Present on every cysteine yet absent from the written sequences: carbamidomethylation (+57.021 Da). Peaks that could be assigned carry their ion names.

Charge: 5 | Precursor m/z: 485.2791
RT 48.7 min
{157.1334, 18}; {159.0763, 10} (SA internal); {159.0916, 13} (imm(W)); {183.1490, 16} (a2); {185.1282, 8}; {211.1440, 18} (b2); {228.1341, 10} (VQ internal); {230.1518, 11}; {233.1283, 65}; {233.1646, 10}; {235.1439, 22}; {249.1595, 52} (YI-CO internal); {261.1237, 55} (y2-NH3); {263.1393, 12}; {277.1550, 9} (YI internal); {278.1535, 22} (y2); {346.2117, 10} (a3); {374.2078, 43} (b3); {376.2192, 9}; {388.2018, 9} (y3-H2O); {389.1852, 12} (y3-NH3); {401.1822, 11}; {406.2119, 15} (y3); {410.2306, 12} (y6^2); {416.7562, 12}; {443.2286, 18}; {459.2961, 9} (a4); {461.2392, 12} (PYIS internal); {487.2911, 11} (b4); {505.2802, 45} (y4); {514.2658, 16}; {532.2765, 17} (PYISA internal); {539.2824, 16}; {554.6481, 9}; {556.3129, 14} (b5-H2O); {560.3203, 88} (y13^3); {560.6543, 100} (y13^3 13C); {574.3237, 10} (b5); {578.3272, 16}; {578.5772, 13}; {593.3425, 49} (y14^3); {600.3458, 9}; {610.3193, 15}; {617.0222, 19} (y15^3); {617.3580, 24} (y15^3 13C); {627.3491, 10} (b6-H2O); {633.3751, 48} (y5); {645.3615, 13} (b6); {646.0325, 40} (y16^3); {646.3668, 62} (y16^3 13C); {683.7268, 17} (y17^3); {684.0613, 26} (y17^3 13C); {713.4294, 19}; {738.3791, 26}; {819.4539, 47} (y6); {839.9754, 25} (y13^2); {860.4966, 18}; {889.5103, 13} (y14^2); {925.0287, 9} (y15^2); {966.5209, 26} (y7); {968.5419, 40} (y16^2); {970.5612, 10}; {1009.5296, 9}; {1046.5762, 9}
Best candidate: LPYISAVSDRKLLFWKVQMK (0.99)
Modified residues: none | Intensity explained: 74% | Cleavages seen: 12 of 19 | Protein: Nucleoporin Nup37 (Nup37, Q9VBU8) | Taxon: Drosophila melanogaster | Order not shown by the fragments: L1-P2, S8-L13, M19-K20

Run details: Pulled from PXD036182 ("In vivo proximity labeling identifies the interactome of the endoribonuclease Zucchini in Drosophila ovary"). The sample was sourced from Drosophila melanogaster. Conditions of this sample: material: ovary; genotype: transgenic Zucchini-TurboID; treatment: bait: Zucchini-TurboID; extract: streptavidin-enriched biotinylated peptides. The enzyme used for digestion was trypsin. Acquisition: HCD on Orbitrap Eclipse.